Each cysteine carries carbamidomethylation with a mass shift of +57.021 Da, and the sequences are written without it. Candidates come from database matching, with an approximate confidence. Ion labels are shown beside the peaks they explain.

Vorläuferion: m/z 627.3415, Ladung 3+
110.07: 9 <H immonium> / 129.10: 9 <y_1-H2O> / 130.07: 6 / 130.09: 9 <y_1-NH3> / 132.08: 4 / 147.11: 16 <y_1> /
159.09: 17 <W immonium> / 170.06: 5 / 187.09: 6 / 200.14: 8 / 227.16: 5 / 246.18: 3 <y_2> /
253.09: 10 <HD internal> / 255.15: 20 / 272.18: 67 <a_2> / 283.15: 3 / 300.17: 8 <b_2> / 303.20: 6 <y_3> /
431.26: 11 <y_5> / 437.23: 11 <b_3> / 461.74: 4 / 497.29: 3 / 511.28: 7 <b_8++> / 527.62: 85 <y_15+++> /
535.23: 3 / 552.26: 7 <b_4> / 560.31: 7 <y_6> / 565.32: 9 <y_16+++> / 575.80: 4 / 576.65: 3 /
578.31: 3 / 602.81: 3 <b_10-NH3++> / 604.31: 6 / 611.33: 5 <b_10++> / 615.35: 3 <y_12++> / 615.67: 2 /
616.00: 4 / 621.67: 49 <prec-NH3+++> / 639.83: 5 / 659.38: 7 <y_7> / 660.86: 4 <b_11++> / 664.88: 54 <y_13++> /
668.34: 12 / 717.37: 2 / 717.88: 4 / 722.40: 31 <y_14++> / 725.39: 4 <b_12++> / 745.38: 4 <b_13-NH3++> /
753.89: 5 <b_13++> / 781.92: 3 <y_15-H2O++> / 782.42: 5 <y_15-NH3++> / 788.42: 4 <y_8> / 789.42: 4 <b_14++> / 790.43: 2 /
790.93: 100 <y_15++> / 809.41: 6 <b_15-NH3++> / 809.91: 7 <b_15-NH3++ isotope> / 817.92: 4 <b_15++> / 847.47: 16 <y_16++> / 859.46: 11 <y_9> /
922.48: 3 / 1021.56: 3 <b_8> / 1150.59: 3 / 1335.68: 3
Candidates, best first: {"WIHDVRTIAEVEGAGVK": 0.99}
Molecular formula: C84H134N24O25
Monoisotopic mass: 1878.9952 Da
Mass error: +4.0 ppm
Matched intensity: 84%
Bonds covered: 14 of 16
From protein: Arrestin domain-containing protein 1 (ARRDC1, Q8N5I2)
Protein positions: 215-231
Protein's organism: Homo sapiens
Neutral mass: 1879.003 Da
Residues the ladder does not order: R6-I8

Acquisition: The sample was taken from Homo sapiens. The protease here was trypsin. Fragmentation was done with HCD.